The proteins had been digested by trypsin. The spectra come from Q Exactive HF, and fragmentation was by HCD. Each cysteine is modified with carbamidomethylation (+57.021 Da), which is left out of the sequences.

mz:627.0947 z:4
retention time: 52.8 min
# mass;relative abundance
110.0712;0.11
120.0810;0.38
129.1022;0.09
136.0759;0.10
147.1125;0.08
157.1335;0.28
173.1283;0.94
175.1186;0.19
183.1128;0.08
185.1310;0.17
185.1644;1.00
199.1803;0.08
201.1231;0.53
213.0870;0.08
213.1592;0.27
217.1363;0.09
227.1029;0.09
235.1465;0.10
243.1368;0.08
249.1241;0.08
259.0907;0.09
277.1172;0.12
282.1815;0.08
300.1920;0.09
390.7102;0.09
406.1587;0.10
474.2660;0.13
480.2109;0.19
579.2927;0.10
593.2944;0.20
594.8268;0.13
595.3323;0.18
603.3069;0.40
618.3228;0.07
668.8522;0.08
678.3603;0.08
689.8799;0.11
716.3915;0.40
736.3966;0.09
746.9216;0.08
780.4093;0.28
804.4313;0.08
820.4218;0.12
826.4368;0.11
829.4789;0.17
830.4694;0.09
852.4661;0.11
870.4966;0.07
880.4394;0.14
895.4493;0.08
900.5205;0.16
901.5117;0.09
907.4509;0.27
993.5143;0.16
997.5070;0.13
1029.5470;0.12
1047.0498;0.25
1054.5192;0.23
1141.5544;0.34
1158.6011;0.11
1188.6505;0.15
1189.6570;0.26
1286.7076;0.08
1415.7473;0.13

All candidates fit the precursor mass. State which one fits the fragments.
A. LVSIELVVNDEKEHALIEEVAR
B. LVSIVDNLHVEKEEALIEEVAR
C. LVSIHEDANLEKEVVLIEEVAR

LVSIVDNLHVEKEEALIEEVAR, candidate B.

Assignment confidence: almost certain, 99%
Fragment ions:
175.1186  y1
474.2660  y4
603.3069  y5
716.3915  y6
829.4789  y7
900.5205  y8
1029.5470  y9
1158.6011  y10
1286.7076  y11
1415.7473  y12
826.4368  y14^2+
997.5070  y17^2+
1047.0498  y18^2+
213.1592  b2
300.1920  b3
1141.5544  y10-NH3
282.1815  b3-H2O
185.1644  a2
110.0712  H immonium